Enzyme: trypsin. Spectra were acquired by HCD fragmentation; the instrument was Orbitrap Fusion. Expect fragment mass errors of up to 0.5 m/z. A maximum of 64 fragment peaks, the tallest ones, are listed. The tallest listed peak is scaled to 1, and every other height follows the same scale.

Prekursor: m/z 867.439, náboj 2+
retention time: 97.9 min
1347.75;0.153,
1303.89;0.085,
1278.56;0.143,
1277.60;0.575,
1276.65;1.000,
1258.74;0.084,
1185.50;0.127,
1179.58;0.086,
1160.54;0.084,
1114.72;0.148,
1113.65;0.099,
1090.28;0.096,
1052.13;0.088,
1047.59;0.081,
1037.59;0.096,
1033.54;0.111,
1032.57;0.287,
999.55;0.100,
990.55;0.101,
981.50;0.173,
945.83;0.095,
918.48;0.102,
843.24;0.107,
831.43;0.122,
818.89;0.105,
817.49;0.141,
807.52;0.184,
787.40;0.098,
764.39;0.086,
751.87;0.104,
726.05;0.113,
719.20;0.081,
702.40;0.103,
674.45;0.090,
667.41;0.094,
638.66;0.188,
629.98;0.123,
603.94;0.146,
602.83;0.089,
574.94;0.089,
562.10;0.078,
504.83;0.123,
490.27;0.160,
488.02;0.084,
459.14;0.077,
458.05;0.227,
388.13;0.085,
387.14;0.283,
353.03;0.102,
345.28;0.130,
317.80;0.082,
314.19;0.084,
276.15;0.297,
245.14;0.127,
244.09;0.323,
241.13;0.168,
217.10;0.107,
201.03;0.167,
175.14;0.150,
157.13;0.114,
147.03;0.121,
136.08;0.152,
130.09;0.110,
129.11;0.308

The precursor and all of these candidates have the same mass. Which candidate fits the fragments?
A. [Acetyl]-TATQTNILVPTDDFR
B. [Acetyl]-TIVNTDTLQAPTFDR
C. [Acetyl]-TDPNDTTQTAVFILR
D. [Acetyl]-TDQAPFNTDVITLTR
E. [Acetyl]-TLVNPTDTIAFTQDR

D.

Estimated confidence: secure
Peak labels:
y1-H2O	157.13
y1	175.14
b2-H2O	241.13
y2	276.15
b3	387.14
b3 isotope	388.13
b4	458.05
b4 isotope	459.14
y4	490.27
y12²⁺ or a6	674.45
y6 or b6	702.40
y7	817.49
y8	918.48
y9	1032.57
y9 isotope	1033.54
y10	1179.58
y11	1276.65
y11 isotope	1277.60
y12	1347.75